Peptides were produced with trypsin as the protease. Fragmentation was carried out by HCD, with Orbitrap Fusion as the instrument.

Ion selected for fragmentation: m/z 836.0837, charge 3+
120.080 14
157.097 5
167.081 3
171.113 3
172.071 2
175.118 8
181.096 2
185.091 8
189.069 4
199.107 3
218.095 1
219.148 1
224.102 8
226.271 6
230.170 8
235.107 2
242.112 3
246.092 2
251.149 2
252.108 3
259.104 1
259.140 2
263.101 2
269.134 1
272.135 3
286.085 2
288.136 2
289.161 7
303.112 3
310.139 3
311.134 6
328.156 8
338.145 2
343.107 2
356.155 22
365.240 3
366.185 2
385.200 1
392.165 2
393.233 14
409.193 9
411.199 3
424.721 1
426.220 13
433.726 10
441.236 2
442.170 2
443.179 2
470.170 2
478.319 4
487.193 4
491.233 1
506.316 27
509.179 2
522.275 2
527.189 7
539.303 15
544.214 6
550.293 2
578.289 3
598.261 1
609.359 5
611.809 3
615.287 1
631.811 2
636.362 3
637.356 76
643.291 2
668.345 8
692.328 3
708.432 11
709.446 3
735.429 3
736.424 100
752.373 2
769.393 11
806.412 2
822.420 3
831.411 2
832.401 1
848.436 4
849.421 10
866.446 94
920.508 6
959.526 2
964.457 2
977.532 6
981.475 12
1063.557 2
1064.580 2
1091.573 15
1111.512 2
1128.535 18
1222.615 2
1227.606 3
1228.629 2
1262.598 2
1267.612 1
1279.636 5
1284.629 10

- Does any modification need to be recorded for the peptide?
  Yes, namely a TMT 6/10/11-plex tag on the N-terminus.

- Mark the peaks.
  120.080: imm. F
157.097: internal-GV
167.081: internal-PS-H2O
171.113: internal-PT-CO
172.071: internal-GN
175.118: y1
181.096: internal-PT-H2O
185.091: internal-PS
189.069: internal-MG
199.107: internal-PT
218.095: internal-NM-CO
224.102: internal-PSG-H2O
230.170: cleaved tag
235.107: internal-FD-CO
242.112: internal-PSG
246.092: internal-NM
251.149: internal-IH
252.108: internal-HN
259.104: internal-SGN
263.101: internal-FD
272.135: y2-NH3
288.136: internal-MGV
289.161: y2
303.112: internal-GNM
356.155: internal-PSGN
365.240: a1
385.200: y6++
393.233: b1
409.193: y3-NH3
424.721: y7-H2O++
426.220: y3
433.726: y7++
441.236: internal-PTEI
443.179: internal-DPTE
478.319: a2
487.193: internal-PSGNM
506.316: b2
522.275: y4-NH3
539.303: y4
544.214: internal-PSGNMG
578.289: internal-PTEIH
609.359: a3
637.356: b3
668.345: y5
708.432: a4
736.424: b4
752.373: y6-NH3
769.393: y6
848.436: y7-H2O
849.421: y7-NH3
866.446: y7
920.508: b6
959.526: b7-H2O
977.532: b7
981.475: y8
1091.573: b8
1111.512: y9-NH3
1128.535: y9
1222.615: b9
1227.606: y10
1262.598: b10-NH3
1267.612: y11-NH3
1279.636: b10
1284.629: y11

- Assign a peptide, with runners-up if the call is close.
  (+229.16)-YIMVPSGNMGVFDPTEIHNR
ID confidence: 0.99

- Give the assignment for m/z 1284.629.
  m/z 1284.629 is labelled y11, which refers to the last 11 residues (GVFDPTEIHNR), charge 1+.

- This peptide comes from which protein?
  Protein cornichon homolog 4 (CNIH4, Q9P003), residues 85 to 104.

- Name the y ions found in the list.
  y1, y2, y3, y4, y5, y6, y7, y8, y9, y10 and y11.